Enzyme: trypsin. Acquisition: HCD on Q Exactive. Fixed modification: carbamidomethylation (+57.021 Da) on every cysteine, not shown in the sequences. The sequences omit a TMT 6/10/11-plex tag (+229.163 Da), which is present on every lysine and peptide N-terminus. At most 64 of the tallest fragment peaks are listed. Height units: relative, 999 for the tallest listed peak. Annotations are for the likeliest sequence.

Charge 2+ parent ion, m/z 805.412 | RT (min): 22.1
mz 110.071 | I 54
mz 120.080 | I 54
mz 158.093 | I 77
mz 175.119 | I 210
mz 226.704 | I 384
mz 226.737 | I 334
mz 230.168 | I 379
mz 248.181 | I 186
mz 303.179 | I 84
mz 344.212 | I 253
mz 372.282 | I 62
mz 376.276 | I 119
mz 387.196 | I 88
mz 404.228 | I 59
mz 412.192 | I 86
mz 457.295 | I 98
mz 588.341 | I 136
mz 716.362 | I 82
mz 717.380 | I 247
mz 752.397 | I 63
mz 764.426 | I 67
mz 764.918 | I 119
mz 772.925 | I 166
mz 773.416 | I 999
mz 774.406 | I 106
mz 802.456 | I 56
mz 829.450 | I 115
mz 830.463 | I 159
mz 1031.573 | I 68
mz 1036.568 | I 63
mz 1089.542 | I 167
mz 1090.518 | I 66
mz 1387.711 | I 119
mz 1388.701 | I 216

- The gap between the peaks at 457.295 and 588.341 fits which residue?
  Measured gap 131.046 versus residue mass 131.040: a match to methionine (M).

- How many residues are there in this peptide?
  Residue count: 12.

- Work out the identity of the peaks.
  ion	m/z
y1 +R	175.119
y3 +GA	303.179
y4 +T	404.228
b1 +N	344.212
b2 +I	457.295
b3 +M	588.341
b4 +E	717.380
b5 +I	830.463
y1-NH3	158.093
y4-NH3	387.196
y7-CH4SO	716.362
y8-CH4SO	829.450
y10-CH4SO	1089.542
prec-CH4SO++	773.416
tag ion	230.168

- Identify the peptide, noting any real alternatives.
  NIMEITQM(+15.99)TGAR, confident, 99%

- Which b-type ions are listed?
  b1, b2, b3, b4 and b5.

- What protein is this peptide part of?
  Protein BTR1 (BTR1, Q9LZ82), residues 255 to 266; the same sequence is also encoded elsewhere (other genes: 2).

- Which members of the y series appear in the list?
  y1, y3 and y4.